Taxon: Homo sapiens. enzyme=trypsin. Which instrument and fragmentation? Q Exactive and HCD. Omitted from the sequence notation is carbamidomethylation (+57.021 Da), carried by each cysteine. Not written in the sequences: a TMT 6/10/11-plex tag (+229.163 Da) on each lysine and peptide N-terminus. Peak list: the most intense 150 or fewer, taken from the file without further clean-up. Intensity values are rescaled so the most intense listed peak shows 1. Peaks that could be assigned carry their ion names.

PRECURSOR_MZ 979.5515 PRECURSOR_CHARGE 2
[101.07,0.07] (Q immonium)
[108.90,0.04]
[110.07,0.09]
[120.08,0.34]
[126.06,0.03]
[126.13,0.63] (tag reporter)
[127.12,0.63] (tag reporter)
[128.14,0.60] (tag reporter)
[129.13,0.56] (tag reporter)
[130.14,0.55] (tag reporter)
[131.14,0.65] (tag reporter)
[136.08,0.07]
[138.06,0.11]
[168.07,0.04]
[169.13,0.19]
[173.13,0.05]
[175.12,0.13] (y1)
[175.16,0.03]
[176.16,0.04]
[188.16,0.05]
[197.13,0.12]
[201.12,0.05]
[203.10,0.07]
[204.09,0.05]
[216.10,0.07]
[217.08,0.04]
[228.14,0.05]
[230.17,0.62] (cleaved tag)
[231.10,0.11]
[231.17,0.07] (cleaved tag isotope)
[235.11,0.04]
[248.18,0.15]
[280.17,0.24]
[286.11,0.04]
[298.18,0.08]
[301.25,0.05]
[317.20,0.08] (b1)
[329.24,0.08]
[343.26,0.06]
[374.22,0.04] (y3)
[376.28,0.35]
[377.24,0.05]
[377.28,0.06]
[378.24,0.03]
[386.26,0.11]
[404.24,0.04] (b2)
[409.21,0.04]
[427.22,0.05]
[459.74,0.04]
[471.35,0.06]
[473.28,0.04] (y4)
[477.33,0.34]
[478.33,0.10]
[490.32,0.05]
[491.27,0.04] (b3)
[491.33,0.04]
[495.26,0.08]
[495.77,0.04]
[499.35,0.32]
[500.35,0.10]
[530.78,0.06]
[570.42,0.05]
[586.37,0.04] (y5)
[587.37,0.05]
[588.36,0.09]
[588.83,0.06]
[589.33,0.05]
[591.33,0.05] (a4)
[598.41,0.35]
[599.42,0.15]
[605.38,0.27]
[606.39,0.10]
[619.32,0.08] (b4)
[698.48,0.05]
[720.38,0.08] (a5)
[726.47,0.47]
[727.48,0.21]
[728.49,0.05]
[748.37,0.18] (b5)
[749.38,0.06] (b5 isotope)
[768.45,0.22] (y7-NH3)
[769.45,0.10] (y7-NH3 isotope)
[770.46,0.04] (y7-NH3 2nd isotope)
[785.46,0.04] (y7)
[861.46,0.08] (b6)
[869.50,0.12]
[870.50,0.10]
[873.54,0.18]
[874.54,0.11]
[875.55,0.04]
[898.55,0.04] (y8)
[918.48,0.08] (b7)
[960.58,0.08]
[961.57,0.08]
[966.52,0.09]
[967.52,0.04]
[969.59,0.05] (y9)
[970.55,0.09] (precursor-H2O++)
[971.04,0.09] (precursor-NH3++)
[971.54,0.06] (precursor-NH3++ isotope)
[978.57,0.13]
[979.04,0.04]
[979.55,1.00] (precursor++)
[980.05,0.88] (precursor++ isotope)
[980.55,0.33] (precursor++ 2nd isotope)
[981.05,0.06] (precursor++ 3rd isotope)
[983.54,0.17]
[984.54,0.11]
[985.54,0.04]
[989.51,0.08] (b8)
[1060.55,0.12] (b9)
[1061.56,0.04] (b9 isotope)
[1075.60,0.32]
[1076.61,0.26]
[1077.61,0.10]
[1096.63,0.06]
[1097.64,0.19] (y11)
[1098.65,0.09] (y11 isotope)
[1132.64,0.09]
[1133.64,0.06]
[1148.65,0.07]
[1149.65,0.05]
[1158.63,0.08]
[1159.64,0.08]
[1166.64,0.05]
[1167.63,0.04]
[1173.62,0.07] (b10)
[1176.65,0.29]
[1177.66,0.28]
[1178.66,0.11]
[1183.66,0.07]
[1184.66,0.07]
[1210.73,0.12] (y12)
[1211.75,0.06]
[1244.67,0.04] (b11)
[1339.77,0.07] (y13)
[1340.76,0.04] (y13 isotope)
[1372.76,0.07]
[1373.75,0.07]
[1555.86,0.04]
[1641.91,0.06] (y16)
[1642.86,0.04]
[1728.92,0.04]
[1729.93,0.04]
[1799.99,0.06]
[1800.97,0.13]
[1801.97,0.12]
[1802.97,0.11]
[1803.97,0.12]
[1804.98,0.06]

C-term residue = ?
Residue: arginine (R).

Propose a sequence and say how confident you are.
{"SSSQELGAALAQLVAQR": 0.99}